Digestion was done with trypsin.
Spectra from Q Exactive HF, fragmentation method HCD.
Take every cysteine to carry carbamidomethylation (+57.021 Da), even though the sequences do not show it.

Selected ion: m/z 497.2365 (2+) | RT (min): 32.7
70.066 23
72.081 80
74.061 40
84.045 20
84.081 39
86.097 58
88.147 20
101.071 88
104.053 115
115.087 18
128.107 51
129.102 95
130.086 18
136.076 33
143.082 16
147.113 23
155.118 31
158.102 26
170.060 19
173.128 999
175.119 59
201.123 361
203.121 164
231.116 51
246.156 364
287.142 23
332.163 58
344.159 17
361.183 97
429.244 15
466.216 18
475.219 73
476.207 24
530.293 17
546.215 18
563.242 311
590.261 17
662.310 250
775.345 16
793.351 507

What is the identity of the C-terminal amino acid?
It is arginine (R).

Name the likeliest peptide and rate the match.
TVMVSDDAR - high, 99%

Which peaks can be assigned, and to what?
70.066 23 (?)
72.081 80 (Imm-V)
74.061 40 (a1)
84.045 20 (?)
84.081 39 (?)
86.097 58 (?)
88.147 20 (?)
101.071 88 (?)
104.053 115 (Imm-M)
115.087 18 (?)
128.107 51 (?)
129.102 95 (?)
130.086 18 (?)
136.076 33 (?)
143.082 16 (?)
147.113 23 (?)
155.118 31 (?)
158.102 26 (?)
170.060 19 (?)
173.128 999 (a2)
175.119 59 (y1)
201.123 361 (b2)
203.121 164 (int(VM-28))
231.116 51 (int(VM))
246.156 364 (y2)
287.142 23 (?)
332.163 58 (b3)
344.159 17 (y3-17)
361.183 97 (y3)
429.244 15 (?)
466.216 18 (?)
475.219 73 (?)
476.207 24 (y4)
530.293 17 (?)
546.215 18 (y5-17)
563.242 311 (y5)
590.261 17 (?)
662.310 250 (y6)
775.345 16 (y7-18)
793.351 507 (y7)

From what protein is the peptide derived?
Alpha-glucosidase (susB, D8DXY7), residues 276 to 284.

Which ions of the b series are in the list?
b2 and b3.